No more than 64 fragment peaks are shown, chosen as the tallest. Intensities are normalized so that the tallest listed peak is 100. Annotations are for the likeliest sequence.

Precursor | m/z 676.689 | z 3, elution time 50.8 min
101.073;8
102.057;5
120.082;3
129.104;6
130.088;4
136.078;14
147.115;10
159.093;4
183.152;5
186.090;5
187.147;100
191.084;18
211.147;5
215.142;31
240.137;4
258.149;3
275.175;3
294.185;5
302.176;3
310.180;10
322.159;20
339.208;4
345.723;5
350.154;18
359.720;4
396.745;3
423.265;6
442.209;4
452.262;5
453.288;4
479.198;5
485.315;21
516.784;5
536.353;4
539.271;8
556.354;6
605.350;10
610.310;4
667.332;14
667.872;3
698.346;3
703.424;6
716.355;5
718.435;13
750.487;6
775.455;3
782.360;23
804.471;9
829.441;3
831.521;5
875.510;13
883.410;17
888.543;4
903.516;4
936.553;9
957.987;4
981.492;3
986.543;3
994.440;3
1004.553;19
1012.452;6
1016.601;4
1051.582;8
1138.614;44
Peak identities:
- 147.115: y(1)
- 294.185: y(2)
- 539.271: y(5)
- 610.310: y(6)
- 667.332: y(7)
- 782.360: y(8)
- 883.410: y(9)
- 442.209: y(9) 2+
- 1012.452: y(10)
- 957.987: y(19) 2+
- 211.147: b(2)
- 605.350: b(6)
- 718.435: b(7)
- 359.720: b(7) 2+
- 831.521: b(8)
- 888.543: b(9)
- 1016.601: b(10)
- 129.104: y(1)-H2O
- 130.088: y(1)-NH3
- 994.440: y(10)-H2O
- 183.152: a(2)
- 186.090: int GAG
- 101.073: imm. Q
- 102.057: imm. E
- 120.082: imm. F
Plausible peptides: {"IPLSHGILGQETN[+0.9840]GAGGMFK": 0.99}
Elemental formula: C89H142N24O28S
Share of listed intensity explained: 29%
Bond coverage: 14 of 19
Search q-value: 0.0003
Protein: 6-phospho-beta-glucosidase (RAK27_10785, A0AAW9JV47)
Residues: 103-122
Organism: Carnobacterium maltaromaticum
Precursor neutral mass: 2027.045 Da

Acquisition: Conditions of this sample: material: bacterial cells; medium: meat simulation medium; time: exponential growth phase. Enzyme: trypsin. Acquisition details: instrument Q Exactive HF-X, fragmentation HCD.